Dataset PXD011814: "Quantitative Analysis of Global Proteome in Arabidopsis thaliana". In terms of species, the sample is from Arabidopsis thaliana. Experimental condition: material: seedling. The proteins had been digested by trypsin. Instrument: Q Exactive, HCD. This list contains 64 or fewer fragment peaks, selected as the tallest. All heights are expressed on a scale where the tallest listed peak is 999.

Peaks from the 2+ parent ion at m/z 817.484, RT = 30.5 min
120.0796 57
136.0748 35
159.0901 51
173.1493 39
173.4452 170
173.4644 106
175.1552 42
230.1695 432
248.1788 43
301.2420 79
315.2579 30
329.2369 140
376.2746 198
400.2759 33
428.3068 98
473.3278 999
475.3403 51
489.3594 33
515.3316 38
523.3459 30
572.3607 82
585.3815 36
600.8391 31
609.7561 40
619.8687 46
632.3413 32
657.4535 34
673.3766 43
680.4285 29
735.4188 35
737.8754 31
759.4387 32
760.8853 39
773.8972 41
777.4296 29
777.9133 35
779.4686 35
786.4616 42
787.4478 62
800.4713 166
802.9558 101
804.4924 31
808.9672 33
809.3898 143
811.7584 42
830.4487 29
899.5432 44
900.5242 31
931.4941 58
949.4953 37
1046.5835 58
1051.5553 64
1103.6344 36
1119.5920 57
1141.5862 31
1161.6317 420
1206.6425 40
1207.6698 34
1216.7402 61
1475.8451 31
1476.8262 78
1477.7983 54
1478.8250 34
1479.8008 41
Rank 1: [TMT6plex]-VVSGIDVFDPK[TMT6plex] [0.99]
Modifications: a TMT 6/10/11-plex tag on the N-terminus and a TMT 6/10/11-plex tag on K11
Calculated monoisotopic mass: 1632.9493 Da
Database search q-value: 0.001
Neutral mass: 1632.953 Da
Residues the ladder does not order: I5-D6, F8-D9
Fragment assignments: imm F (120.0796) | whole tag (230.1695) | a1 (301.2420) | b1 (329.2369) | y1 (376.2746) | b2 (428.3068) | y2 (473.3278) | b3 (515.3316) | b4 (572.3607) | y4 (735.4188) | b6 (800.4713) | precursor-17^2+ (808.9672) | b7 (899.5432) | y6-18 (931.4941) | b9 (1161.6317) | y9 (1206.6425)